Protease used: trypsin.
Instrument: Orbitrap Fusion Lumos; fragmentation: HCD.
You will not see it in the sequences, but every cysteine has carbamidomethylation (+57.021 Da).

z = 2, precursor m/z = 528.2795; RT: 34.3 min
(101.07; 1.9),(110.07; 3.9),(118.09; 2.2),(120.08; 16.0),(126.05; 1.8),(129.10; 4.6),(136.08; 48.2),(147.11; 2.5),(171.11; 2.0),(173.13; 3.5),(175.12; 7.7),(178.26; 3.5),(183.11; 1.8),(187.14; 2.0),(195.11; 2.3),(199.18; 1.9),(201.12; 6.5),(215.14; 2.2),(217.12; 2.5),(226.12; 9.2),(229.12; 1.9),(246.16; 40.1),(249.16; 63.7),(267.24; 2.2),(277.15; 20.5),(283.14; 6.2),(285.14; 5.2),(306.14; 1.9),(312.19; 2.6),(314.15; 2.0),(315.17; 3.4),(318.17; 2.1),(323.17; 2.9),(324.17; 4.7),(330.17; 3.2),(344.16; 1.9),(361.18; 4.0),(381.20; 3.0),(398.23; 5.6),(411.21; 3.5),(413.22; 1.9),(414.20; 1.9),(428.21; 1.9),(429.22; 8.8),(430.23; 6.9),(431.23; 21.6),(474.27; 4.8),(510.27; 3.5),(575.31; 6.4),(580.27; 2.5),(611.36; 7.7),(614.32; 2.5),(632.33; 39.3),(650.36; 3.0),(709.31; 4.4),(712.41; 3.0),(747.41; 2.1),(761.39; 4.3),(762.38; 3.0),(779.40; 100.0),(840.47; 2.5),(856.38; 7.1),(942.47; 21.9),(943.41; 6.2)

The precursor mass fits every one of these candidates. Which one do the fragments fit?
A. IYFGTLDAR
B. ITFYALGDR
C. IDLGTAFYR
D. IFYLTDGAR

A (IYFGTLDAR).

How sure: secure, 99%
Marked peaks:
m/z 120.08: immonium F
m/z 136.08: immonium Y
m/z 175.12: y1
m/z 187.14: int(TL-CO)
m/z 201.12: int(LD-CO)
m/z 215.14: int(TL)
m/z 229.12: int(LD)
m/z 246.16: y2
m/z 249.16: a2
m/z 277.15: b2
m/z 306.14: int(FGT)
m/z 330.17: int(TLD)
m/z 344.16: y3-NH3
m/z 361.18: y3
m/z 381.20: y7-H2O^2
m/z 474.27: y4
m/z 575.31: y5
m/z 614.32: y6-H2O
m/z 632.33: y6
m/z 761.39: y7-H2O
m/z 779.40: y7
m/z 942.47: y8